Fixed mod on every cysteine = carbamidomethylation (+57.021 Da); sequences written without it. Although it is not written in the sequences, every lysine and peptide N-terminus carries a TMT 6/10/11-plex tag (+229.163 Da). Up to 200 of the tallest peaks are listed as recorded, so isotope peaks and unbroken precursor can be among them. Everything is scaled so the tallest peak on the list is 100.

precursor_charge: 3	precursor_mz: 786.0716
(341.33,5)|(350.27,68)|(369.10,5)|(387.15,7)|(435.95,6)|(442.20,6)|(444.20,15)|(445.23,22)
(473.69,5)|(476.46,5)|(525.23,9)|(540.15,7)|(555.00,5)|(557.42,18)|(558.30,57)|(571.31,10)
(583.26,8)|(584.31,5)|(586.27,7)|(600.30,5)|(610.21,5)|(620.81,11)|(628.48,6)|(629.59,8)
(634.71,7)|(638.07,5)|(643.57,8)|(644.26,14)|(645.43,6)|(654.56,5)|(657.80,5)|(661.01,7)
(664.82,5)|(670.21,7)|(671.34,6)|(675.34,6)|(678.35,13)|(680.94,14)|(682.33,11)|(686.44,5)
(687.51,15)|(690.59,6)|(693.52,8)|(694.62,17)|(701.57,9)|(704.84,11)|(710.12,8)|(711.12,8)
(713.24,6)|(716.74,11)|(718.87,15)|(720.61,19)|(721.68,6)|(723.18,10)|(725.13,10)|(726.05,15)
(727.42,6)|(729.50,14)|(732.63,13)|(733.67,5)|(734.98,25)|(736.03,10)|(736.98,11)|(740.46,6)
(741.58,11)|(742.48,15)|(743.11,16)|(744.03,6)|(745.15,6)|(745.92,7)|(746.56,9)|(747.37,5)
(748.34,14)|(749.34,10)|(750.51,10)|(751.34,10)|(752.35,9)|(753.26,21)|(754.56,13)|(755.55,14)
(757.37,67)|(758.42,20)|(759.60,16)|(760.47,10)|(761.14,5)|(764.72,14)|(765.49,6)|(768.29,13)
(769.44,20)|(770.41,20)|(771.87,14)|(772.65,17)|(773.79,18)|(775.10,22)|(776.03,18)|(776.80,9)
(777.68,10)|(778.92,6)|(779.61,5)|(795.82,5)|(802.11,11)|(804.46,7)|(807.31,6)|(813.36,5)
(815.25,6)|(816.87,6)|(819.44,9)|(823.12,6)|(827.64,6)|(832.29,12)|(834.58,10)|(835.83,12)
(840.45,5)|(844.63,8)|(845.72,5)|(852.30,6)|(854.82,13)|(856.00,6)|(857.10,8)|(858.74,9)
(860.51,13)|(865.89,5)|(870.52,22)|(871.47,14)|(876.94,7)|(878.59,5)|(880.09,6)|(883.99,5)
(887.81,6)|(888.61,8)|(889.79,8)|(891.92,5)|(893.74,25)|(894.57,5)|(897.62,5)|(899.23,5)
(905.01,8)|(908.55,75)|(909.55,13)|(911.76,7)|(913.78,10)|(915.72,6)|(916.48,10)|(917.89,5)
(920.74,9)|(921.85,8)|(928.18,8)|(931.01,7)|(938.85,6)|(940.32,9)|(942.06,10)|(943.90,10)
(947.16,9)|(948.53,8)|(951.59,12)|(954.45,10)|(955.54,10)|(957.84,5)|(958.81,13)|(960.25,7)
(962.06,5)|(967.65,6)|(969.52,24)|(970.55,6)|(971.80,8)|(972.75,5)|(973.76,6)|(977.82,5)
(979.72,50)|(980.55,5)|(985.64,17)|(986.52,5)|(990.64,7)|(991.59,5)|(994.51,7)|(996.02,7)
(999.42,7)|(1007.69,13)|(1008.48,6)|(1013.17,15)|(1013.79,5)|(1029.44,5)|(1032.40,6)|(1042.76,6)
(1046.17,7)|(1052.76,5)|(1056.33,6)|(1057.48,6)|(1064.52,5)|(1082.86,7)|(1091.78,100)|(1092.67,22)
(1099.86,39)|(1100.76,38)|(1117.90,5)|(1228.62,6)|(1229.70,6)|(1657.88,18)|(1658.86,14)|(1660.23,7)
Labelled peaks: 387.15 (y(3) +PDR) | 600.30 (y(5) +GR) | 350.27 (y(6)++ +V) | 893.74 (y(15)++) | 1007.69 (y(17)++ +VE) | 442.20 (b(2) +LV) | 571.31 (b(3) +E) | 757.37 (b(4) +W) | 870.52 (b(5) +I) | 969.52 (b(6) +V) | 1228.62 (b(8) +MQ) | 771.87 (b(11)++ +CGP) | 1657.88 (b(12) +D) | 985.64 (b(15)++ +VGR) | 1091.78 (b(17)++ +PD) | 682.33 (y(6)-NH3) | 694.62 (y(12)++ or b(9)++) | 758.42 (b(4) M+1) | 871.47 (b(5) M+1) | 970.55 (b(6) M+1) | 1229.70 (b(8) M+1) | 1658.86 (b(12) M+1)
Candidate peptides:
  LVEWIVMQCGPDVGRPDR (99%)
PTMs: only the fixed ones | Mass error: -4.3 ppm | Matched intensity: 22% | Backbone bonds with an ion: 12 of 17 | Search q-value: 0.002

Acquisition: This one is from Rattus norvegicus. Sample conditions: strain: Han Wistar (RjHan:WI); time: 12 weeks on diet; diet: CDAA and CSAA animals mixed in one TMT plex. Protease for the digest: trypsin. For these measurements the instrument was Orbitrap Fusion Lumos and fragmentation was done by CID. The fragment scans are low resolution (about ±0.5 m/z).